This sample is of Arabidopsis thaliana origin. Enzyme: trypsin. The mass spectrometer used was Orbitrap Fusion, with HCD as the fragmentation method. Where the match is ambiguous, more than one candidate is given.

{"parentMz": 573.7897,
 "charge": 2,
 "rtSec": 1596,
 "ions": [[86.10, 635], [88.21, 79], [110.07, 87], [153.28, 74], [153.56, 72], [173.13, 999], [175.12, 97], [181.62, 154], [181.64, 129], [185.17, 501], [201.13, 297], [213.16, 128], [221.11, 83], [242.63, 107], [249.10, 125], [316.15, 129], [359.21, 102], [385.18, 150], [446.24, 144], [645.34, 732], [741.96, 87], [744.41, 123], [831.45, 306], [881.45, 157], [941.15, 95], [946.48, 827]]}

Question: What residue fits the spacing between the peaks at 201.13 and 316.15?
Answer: Taking the difference yields 115.02, in agreement with aspartate (D), residue mass 115.03.

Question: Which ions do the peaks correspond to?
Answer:
ion	m/z
y1 +R	175.12
y3 +PS	359.21
y4 +S	446.24
y6 +AQ	645.34
y7 +V	744.41
y8 +S	831.45
y9 +D	946.48
b2 +SI	201.13
b3 +D	316.15
b4-H2O	385.18
a2	173.13
imm. L/I	86.10

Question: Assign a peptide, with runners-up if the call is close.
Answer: {"SIDSVAQSPSR": "firm"}